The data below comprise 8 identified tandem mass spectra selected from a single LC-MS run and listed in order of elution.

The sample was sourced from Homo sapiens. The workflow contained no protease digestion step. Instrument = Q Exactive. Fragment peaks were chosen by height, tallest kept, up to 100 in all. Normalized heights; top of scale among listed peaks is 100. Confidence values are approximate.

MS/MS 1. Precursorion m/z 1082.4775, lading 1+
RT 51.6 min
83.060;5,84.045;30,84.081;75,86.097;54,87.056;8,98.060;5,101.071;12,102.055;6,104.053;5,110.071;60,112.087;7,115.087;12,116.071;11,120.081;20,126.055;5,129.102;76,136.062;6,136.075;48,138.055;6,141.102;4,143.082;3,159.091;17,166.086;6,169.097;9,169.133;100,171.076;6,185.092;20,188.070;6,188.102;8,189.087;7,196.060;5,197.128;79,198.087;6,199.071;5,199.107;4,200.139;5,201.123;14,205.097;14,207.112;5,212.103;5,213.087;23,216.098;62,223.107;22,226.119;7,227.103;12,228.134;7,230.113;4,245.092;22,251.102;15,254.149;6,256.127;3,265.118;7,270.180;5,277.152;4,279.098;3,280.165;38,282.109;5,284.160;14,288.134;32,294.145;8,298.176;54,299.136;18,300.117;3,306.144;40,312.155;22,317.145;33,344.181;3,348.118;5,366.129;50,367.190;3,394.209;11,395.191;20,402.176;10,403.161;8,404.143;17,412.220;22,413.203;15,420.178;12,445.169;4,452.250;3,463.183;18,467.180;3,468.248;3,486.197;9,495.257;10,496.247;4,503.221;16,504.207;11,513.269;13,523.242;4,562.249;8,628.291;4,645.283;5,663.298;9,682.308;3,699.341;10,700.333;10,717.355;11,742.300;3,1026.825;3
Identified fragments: 205.097 [y1]; 306.144 [y2]; 717.355 [y6]; 251.102 [b2]; 366.129 [b3]; 463.183 [b4]; 562.249 [b5]; 663.298 [b6]; 288.134 [y2-H2O]; 402.176 [y3-H2O]; 503.221 [y4-H2O]; 504.207 [y4-NH3]; 699.341 [y6-H2O]; 700.333 [y6-NH3]; 445.169 [b4-H2O]; 645.283 [b6-H2O]; 223.107 [a2]; 87.056 [Imm-N]; 136.075 [Imm-Y]; 159.091 [Imm-W]
Best hit: SYDPVTNTW
Match confidence: very strong, 99%
PTMs: none; Monoisotopic mass: 1081.4716 Da; Backbone bonds with an ion: 7 of 8; Observed mass: 1081.470 Da

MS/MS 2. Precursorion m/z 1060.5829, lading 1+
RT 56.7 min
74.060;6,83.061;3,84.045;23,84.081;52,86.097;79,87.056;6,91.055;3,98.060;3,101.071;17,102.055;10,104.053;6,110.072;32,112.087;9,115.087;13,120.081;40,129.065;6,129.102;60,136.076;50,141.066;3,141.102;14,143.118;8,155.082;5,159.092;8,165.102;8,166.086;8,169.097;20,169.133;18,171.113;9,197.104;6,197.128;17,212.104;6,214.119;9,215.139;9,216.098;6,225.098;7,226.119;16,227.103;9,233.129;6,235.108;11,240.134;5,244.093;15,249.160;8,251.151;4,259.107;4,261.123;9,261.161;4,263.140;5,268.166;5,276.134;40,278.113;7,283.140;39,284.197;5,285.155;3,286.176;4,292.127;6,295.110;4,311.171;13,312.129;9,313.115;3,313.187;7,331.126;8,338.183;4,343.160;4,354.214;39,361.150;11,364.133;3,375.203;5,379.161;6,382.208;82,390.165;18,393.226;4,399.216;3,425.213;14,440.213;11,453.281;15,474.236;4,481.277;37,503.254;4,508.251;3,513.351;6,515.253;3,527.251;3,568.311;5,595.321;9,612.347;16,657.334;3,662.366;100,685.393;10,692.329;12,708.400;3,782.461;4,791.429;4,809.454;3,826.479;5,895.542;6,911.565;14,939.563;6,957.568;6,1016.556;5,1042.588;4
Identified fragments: 662.366 [y6]; 171.113 [b2]; 284.197 [b3]; 612.347 [b6]; 826.479 [b8]; 939.563 [b9]; 595.321 [b6-NH3]; 708.400 [b7-NH3]; 809.454 [b8-NH3]; 143.118 [a2]; 911.565 [a9]; 74.060 [Imm-T]; 86.097 [Imm-L/I]; 112.087 [Imm-R-NH3]
Best hit: GLIDGRLTIC
Match confidence: very strong, 99%
PTMs: none; Monoisotopic mass: 1059.5747 Da; Backbone bonds with an ion: 6 of 9; Observed mass: 1059.576 Da

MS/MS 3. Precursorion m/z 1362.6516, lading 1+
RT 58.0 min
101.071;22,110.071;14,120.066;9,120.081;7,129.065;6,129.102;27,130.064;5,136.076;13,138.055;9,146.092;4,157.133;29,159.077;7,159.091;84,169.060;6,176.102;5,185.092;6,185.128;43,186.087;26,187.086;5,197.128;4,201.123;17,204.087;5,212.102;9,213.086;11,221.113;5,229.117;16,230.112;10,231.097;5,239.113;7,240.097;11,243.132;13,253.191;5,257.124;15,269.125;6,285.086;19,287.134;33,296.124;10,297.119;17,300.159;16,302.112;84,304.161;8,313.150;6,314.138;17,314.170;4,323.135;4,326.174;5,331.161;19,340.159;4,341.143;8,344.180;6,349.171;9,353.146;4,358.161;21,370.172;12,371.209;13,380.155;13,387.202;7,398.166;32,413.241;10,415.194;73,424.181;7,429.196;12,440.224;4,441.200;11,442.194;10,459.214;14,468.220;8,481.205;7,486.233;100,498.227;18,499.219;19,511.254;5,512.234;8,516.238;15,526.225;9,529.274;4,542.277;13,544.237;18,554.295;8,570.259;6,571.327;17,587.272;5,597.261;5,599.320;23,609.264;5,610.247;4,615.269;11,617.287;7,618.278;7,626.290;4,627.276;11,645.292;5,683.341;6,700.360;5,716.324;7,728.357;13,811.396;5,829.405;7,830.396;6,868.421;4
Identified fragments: 120.066 [y1]; 221.113 [y2]; 349.171 [y3]; 185.128 [b2]; 371.209 [b3]; 486.233 [b4]; 599.320 [b5]; 728.357 [b6]; 829.405 [b7]; 331.161 [y3-H2O]; 617.287 [y6-H2O]; 618.278 [y6-NH3]; 811.396 [b7-H2O]; 868.421 [b8-H2O]; 157.133 [a2]; 571.327 [a5]; 269.125 [int TGQ-H2O]; 287.134 [int TGQ]; 344.180 [int IET]; 358.161 [int DIE]; 415.194 [int LWD]; 544.237 [int WDIE]; 101.071 [Imm-Q]; 159.091 [Imm-W]
Best hit: ALWDIETGQQTT
Match confidence: very strong, 99%
PTMs: none; Monoisotopic mass: 1361.6463 Da; Backbone bonds with an ion: 9 of 11; Observed mass: 1361.644 Da

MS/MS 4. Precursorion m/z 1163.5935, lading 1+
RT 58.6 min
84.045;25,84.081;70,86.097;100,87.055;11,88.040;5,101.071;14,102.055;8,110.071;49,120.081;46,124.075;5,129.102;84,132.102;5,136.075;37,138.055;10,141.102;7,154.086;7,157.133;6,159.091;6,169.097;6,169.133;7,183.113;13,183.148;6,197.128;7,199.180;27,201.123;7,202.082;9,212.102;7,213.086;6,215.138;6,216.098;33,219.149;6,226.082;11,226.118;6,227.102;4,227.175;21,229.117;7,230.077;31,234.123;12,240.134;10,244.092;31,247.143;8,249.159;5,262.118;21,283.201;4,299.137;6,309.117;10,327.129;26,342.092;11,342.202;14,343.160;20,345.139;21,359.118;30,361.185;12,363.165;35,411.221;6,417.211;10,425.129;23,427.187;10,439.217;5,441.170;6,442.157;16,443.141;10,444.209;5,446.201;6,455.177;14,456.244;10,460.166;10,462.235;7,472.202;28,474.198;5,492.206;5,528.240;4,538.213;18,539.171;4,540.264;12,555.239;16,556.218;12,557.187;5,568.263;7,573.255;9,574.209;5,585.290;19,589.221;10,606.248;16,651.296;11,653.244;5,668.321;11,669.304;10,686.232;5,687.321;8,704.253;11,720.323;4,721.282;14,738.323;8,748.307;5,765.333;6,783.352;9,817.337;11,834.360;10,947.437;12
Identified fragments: 227.175 [b2]; 342.202 [b3]; 456.244 [b4]; 585.290 [b5]; 947.437 [b8]; 568.263 [b5-NH3]; 668.321 [b6-H2O]; 669.304 [b6-NH3]; 783.352 [b7-NH3]; 199.180 [a2]; 84.045 [Imm-E-H2O]; 86.097 [Imm-L/I]; 87.055 [Imm-N]; 88.040 [Imm-D]; 102.055 [Imm-E]; 120.081 [Imm-F]
Best hit: ILDNETNFVV
Match confidence: very strong, 98%
PTMs: none; Monoisotopic mass: 1162.5870 Da; Backbone bonds with an ion: 5 of 9; Observed mass: 1162.586 Da

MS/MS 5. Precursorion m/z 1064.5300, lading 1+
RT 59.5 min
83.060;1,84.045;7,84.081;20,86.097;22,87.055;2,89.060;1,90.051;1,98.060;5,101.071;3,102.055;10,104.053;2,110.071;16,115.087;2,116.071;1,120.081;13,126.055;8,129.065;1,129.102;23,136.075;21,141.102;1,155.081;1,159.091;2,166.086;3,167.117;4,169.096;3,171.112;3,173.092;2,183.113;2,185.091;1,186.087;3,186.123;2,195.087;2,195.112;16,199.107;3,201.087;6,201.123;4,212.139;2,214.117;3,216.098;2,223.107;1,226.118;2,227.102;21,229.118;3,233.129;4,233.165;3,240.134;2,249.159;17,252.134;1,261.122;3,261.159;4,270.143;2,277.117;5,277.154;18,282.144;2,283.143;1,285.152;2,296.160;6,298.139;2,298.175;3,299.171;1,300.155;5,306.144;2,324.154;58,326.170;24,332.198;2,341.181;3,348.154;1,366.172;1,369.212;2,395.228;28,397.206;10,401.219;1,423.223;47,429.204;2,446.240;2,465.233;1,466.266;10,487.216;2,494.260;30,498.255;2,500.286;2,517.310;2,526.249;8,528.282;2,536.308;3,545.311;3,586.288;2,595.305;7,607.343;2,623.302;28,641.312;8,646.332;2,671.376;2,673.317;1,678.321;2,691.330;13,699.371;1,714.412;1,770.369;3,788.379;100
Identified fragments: 166.086 [y1]; 465.233 [y4]; 691.330 [y6]; 788.379 [y7]; 277.154 [b2]; 699.371 [b6]; 277.117 [y2-H2O]; 348.154 [y3-H2O]; 673.317 [y6-H2O]; 770.369 [y7-H2O]; 249.159 [a2]; 671.376 [a6]; 282.144 [int EVA-H2O]; 300.155 [int EVA]; 306.144 [int PPE-H2O]; 324.154 [int PPE]; 326.170 [int PEV]; 397.206 [int PEVA]; 423.223 [int PPEV]; 487.216 [int YPPE]; 494.260 [int PPEVA]; 526.249 [int PEVAE]; 623.302 [int PPEVAE]; 84.045 [Imm-E-H2O]; 86.097 [Imm-L/I]; 102.055 [Imm-E]; 120.081 [Imm-F]; 136.075 [Imm-Y]
Best hit: IYPPEVAEF
Match confidence: very strong, 99%
PTMs: none; Monoisotopic mass: 1063.5226 Da; Backbone bonds with an ion: 5 of 8; Observed mass: 1063.523 Da

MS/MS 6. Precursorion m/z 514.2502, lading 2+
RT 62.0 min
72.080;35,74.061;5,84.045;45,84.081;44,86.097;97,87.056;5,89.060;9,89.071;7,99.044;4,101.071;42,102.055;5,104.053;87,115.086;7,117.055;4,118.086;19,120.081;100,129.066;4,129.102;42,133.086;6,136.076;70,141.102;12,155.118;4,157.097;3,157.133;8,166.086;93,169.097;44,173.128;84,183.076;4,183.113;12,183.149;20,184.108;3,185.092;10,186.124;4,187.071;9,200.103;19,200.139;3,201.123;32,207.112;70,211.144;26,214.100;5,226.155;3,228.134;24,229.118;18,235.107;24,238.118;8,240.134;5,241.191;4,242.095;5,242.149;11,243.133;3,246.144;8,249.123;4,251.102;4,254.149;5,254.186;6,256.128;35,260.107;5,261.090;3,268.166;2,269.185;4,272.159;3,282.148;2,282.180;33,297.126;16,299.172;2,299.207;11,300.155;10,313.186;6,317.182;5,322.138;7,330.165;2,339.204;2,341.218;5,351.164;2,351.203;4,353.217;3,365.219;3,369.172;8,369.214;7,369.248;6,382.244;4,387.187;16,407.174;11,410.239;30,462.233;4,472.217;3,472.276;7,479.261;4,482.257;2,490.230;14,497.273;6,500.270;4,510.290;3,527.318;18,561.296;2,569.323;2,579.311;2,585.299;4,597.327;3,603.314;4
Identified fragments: 166.086 [y1]; 297.126 [y2]; 235.107 [b2]; 322.138 [b3]; 490.230 [b5]; 603.314 [b6]; 407.174 [y3-H2O]; 472.217 [b5-H2O]; 585.299 [b6-H2O]; 207.112 [a2]; 462.233 [a5]; 238.118 [int SPA-H2O]; 256.128 [int SPA]; 282.180 [int PAI]; 313.186 [int AIQ]; 369.214 [int SPAI]; 410.239 [int PAIQ]; 84.045 [Imm-Q-NH3]; 86.097 [Imm-L/I]; 101.071 [Imm-Q]; 104.053 [Imm-M]; 120.081 [Imm-F]; 136.076 [Imm-Y]
Best hit: AYSPAIQMF
Match confidence: very strong, 99%
PTMs: none; Monoisotopic mass: 1026.4845 Da; Backbone bonds with an ion: 6 of 8; Observed mass: 1026.486 Da

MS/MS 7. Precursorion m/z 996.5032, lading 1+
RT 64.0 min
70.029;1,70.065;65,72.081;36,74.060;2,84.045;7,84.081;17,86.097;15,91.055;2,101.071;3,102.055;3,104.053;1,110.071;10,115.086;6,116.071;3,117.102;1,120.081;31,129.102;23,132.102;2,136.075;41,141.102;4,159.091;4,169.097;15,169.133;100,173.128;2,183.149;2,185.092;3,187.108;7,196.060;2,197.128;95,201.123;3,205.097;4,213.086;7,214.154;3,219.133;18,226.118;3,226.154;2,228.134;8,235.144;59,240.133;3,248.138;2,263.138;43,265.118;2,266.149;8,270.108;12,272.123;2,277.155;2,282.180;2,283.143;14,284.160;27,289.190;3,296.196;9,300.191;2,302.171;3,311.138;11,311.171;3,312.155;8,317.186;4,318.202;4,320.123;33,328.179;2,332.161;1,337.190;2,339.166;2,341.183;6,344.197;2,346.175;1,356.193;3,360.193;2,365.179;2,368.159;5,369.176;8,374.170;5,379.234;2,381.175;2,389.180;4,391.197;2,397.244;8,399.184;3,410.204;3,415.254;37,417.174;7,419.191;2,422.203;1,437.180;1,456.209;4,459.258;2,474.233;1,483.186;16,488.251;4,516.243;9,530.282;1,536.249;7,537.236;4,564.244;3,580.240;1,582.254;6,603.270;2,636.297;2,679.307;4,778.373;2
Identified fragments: 132.102 [y1]; 219.133 [y2]; 318.202 [y3]; 415.254 [y4]; 530.282 [y5]; 263.138 [b2]; 410.204 [b3]; 582.254 [b5]; 679.307 [b6]; 778.373 [b7]; 201.123 [y2-H2O]; 300.191 [y3-H2O]; 397.244 [y4-H2O]; 564.244 [b5-H2O]; 235.144 [a2]; 266.149 [int PVS-H2O]; 270.108 [int GDP]; 284.160 [int PVS]; 312.155 [int DPV]; 320.123 [int FGD]; 368.159 [int YFG]; 369.176 [int GDPV]; 399.184 [int DPVS]; 417.174 [int FGDP]; 483.186 [int YFGD]; 70.065 [Imm-P]; 72.081 [Imm-V]; 86.097 [Imm-L/I]; 120.081 [Imm-F]; 136.075 [Imm-Y]
Best hit: VYFGDPVSL
Match confidence: very strong, 99%
PTMs: none; Monoisotopic mass: 995.4964 Da; Backbone bonds with an ion: 7 of 8; Observed mass: 995.496 Da

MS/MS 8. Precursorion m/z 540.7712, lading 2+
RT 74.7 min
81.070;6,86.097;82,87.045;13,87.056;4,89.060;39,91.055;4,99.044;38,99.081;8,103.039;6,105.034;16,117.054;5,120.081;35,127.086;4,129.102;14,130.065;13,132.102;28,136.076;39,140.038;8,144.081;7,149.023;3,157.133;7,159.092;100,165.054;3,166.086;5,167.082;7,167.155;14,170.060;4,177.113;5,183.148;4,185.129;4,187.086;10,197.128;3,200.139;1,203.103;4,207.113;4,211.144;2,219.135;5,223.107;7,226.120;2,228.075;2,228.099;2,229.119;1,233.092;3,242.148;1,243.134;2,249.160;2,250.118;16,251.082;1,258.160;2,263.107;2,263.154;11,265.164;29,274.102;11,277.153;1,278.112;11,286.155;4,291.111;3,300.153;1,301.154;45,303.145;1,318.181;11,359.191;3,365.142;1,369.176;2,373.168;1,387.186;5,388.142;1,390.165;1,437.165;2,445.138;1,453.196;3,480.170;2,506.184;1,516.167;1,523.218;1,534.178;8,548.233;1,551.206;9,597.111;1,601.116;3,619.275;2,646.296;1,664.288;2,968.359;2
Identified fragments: 132.102 [y1]; 318.181 [y2]; 278.112 [b2]; 365.142 [b3]; 480.170 [b4]; 551.206 [b5]; 664.288 [b6]; 534.178 [b5-NH3]; 87.056 [a1]; 250.118 [a2]; 157.133 [int AI-CO]; 185.129 [int AI]; 258.160 [int VW-CO]; 274.102 [int SDA]; 286.155 [int VW]; 300.153 [int DAI]; 387.186 [int SDAI]; 437.165 [int YSDA]; 86.097 [Imm-L/I]; 136.076 [Imm-Y]; 159.092 [Imm-W]
Best hit: NYSDAIVWL
Match confidence: very strong, 99%
PTMs: none; Monoisotopic mass: 1079.5288 Da; Backbone bonds with an ion: 7 of 8; Observed mass: 1079.528 Da